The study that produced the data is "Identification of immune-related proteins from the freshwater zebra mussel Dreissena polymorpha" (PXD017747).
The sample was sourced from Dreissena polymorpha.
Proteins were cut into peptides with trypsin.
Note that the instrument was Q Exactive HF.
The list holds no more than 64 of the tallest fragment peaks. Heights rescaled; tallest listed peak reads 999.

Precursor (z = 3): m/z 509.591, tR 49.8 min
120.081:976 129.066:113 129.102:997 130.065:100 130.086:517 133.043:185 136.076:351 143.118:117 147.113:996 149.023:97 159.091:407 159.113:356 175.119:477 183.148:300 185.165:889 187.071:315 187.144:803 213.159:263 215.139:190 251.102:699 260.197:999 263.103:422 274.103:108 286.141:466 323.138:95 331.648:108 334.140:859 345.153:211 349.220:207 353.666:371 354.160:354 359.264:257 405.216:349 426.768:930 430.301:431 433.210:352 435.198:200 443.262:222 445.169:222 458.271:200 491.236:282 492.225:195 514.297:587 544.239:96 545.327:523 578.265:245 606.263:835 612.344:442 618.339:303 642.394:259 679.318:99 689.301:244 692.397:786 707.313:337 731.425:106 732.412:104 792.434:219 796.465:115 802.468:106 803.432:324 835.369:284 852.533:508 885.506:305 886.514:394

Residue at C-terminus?
Lysine, written K.

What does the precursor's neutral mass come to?
1525.751 Da; that is (m/z − 1.00728) times 3.

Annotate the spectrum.
147.113 y(1); 260.197 y(2); 359.264 y(3); 430.301 y(4); 545.327 y(5); 692.397 y(6); 435.198 b(3); 492.225 b(4); 606.263 b(5); 707.313 b(6); 354.160 b(6) 2+; 835.369 b(7); 129.102 y(1)-H2O; 130.086 y(1)-NH3; 803.432 y(7)-NH3; 689.301 b(6)-H2O; 345.153 b(6)-H2O 2+; 251.102 a(2); 578.265 a(5); 679.318 a(6); 286.141 internal DAV; 334.140 internal FDA; 433.210 internal FDAV; 491.236 internal YRGN; 120.081 imm. F; 136.076 imm. Y

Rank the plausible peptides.
DYRGNTQFDAVIK
Reliability: firm, 99%

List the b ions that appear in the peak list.
b3, b4, b5, b6 and b7.